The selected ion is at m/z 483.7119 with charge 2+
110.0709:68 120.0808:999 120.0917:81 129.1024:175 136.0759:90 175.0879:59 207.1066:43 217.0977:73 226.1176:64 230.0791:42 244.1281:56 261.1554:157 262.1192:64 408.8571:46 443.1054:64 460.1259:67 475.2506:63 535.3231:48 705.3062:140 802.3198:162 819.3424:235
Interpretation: FNDDDVNK
Confidence: 0.98
Modified residues: none | Elemental formula: C40H59N11O17 | Precursor error: +0.2 ppm | Backbone bonds with an ion: 4 of 7 | Organism: Saccharomyces cerevisiae | Measured neutral mass: 965.409 Da | Order taken from the database: D5-V6, N7-K8
Fragment assignments:
immonium F: 120.0808
y(1)-H2O+: 129.1024
int(ND): 230.0791
y(2)-NH3+: 244.1281
y(2)+: 261.1554
b(2)+: 262.1192
y(4)+: 475.2506
y(6)+: 705.3062
y(7)-NH3+: 802.3198
y(7)+: 819.3424

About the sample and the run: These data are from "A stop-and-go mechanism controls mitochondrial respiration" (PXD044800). Sampled organism(s): Saccharomyces cerevisiae. Experimental condition: material: mitochondria. Protease used: trypsin. Instrument of acquisition: Orbitrap Exploris 480.